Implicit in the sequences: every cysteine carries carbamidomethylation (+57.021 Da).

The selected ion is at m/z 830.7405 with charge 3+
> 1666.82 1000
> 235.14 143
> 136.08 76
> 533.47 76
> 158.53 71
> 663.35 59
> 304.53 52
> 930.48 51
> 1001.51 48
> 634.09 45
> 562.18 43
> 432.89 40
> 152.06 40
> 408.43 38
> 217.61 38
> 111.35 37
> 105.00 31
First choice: VYGYNNIPDEPVQASLIM[+15.9949]GTHR (0.60)
Measured neutral mass: 2489.200 Da
Peak labels:
- y8, 930.48
- y9, 1001.51
- y12^2+, 663.35
- y15, 1666.82
- a2, 235.14
- imm(Y), 136.08

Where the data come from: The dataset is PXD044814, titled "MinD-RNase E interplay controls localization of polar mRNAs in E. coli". organism=Escherichia coli. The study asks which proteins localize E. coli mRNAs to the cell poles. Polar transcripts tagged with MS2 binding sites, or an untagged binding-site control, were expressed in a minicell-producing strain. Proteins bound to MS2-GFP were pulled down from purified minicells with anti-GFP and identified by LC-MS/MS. Sample details: strain: chi1488 (minicell-producing); material: minicells (cell poles); extract: anti-GFP pull-down of MS2-GFP-bound RNA, on-bead tryptic digest. Peptides were produced with trypsin as the protease. The measurements were made on Q Exactive Plus. Fragments with a clear isotope pattern were recalculated as singly charged ions.